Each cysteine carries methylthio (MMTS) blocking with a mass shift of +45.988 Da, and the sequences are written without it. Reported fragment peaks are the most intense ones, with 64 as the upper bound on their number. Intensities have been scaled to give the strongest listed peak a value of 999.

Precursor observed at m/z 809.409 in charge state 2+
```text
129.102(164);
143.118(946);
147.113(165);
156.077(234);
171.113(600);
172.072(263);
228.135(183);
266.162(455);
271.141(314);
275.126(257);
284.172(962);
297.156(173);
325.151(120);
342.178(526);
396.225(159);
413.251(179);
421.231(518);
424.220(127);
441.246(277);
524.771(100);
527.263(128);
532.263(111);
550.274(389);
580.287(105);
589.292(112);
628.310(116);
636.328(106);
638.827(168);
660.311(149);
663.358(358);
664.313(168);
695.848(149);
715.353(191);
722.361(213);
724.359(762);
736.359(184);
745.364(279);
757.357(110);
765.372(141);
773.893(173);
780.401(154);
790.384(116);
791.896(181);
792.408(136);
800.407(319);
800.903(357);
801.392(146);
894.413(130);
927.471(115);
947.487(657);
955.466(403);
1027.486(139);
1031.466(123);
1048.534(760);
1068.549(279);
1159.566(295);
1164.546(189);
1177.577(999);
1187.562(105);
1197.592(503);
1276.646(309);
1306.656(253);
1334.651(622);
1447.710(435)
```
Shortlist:
* AVGNVETHFIEHHK | secure, 99%
Modified residues: none
Formula: C72H108N22O21
Theoretical neutral mass: 1616.8059 Da
Matched intensity: 83%
Backbone bonds with an ion: 12 of 13
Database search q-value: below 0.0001
Neutral mass: 1616.803 Da
Residues the ladder does not order: H8-F9
What each peak is: 129.102 [y1-18], 143.118 [a2], 147.113 [y1], 171.113 [b2], 172.072 [internal GN], 228.135 [b3], 266.162 [y2-18], 271.141 [internal VGN], 275.126 [internal HH], 284.172 [y2], 325.151 [b4-17], 342.178 [b4], 413.251 [a5], 421.231 [y3], 424.220 [b5-17], 441.246 [b5], 524.771 [y8^2+], 527.263 [internal HFIE], 532.263 [y4-18], 550.274 [y4], 580.287 [y9-18^2+], 589.292 [y9^2+], 638.827 [y10^2+], 663.358 [y5], 695.848 [y11^2+], 715.353 [y12-18^2+], 724.359 [y12^2+], 736.359 [b13^2+], 773.893 [y13^2+], 790.384 [b8-18], 800.407 [precursor-18^2+], 800.903 [precursor-17^2+], 927.471 [a9], 947.487 [y7], 955.466 [b9], 1048.534 [y8], 1068.549 [b10], 1159.566 [y9-18], 1177.577 [y9], 1197.592 [b11], 1276.646 [y10], 1306.656 [a12], 1334.651 [b12], 1447.710 [y12]

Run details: Sample origin: Arabidopsis thaliana. The sample: strain: Col-0; material: seedlings, 7-day-old; extract: streptavidin pull-down of biotinylated proteins, on-bead trypsin digest. Enzyme: trypsin. MS instrument: Orbitrap Exploris 480 | fragmentation: HCD.